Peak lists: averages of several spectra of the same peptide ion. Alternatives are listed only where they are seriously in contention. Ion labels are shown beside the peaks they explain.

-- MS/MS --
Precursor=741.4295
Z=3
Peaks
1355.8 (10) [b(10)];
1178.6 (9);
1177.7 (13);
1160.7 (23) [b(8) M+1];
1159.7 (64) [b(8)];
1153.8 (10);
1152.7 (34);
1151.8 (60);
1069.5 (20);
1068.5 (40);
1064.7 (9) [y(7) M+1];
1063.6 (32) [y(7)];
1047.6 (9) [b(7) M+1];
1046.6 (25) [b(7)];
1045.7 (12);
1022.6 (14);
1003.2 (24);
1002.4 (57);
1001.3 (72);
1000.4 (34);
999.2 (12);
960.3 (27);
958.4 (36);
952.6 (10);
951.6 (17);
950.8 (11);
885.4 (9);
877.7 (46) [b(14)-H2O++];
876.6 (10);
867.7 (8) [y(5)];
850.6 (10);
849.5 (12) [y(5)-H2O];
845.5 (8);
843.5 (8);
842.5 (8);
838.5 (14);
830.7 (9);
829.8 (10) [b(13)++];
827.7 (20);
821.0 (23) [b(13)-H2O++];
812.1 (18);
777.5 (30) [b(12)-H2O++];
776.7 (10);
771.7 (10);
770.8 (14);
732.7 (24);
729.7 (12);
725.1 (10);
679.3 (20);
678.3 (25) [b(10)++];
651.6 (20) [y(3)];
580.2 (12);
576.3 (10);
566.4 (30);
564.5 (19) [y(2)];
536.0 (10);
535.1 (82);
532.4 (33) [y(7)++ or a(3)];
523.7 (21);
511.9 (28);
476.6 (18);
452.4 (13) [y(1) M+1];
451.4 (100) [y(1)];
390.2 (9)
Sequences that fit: {"(itraq8)-VGVEVEELPVSESLK(itraq8)": "90%"}
Formula: C85[13C]14H168N22[15N]2O32 | Theoretical neutral mass: 2221.2667 Da | Organism: Arabidopsis thaliana

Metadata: Species: Arabidopsis thaliana. Fragment ions were generated by CID. MS2 resolution: low (0.5 m/z tolerance).